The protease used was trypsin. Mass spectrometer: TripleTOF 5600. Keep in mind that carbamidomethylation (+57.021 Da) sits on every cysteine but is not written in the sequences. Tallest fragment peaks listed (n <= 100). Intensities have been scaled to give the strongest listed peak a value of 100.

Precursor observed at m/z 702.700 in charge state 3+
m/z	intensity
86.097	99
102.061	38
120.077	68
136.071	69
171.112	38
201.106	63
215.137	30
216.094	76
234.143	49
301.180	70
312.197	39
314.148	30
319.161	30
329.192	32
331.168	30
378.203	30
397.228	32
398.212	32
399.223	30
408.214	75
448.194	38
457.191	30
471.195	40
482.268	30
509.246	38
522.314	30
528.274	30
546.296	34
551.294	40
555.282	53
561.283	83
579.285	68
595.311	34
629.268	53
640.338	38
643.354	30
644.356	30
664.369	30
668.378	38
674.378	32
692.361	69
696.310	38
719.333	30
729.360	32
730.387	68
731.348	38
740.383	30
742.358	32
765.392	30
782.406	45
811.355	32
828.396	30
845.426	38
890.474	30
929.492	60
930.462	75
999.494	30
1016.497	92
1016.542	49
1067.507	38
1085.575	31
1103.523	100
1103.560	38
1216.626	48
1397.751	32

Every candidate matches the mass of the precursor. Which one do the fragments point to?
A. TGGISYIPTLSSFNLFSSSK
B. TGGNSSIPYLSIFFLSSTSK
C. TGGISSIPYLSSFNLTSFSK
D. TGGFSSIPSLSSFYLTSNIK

Selected: A, TGGISYIPTLSSFNLFSSSK.

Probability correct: 99%
Fragment matches: [(86.097, "imm. L/I"), (216.094, "b3"), (234.143, "y2"), (399.223, "internal PTLS"), (408.214, "y4"), (555.282, "y5"), (579.285, "b6"), (664.369, "a7"), (692.361, "b7"), (765.392, "y7-NH3"), (782.406, "y7"), (890.474, "b9"), (999.494, "y9-NH3"), (1016.497, "y9"), (1103.523, "y10"), (1216.626, "y11")]